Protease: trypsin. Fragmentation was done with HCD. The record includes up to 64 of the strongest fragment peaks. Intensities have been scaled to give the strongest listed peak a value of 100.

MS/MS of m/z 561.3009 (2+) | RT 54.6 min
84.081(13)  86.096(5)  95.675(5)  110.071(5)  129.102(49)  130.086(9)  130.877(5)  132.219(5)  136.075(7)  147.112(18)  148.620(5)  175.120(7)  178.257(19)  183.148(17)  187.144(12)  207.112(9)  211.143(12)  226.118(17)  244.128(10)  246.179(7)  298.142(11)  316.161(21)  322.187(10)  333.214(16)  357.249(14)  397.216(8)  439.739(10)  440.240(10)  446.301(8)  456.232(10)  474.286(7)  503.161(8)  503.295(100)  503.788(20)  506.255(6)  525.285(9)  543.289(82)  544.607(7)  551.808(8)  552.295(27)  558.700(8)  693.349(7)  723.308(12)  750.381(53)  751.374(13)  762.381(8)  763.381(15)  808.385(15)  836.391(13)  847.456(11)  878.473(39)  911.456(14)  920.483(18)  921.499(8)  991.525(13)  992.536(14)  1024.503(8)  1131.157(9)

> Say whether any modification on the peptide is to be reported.
Negative.

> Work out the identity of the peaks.
  175.120 y1
  322.187 y2
  693.349 y5
  750.381 y6
  878.473 y7
  439.739 y7²⁺
  503.788 y8²⁺
  244.128 b2
  226.118 b2-H2O
  552.295 p-H2O²⁺
  84.081 K-NH3 immonium
  86.096 L/I immonium
  440.240 y7²⁺+i

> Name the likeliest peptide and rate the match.
DKKGELEFR (confidence 99%)

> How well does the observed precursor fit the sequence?
Theory gives m/z 561.3011; the error is then -0.4 ppm.

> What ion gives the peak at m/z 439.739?
The identity of the m/z 439.739 peak is y7²⁺: the last 7 residues (KGELEFR), charge 2+.

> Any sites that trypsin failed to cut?
n = 2; after K2 and K3.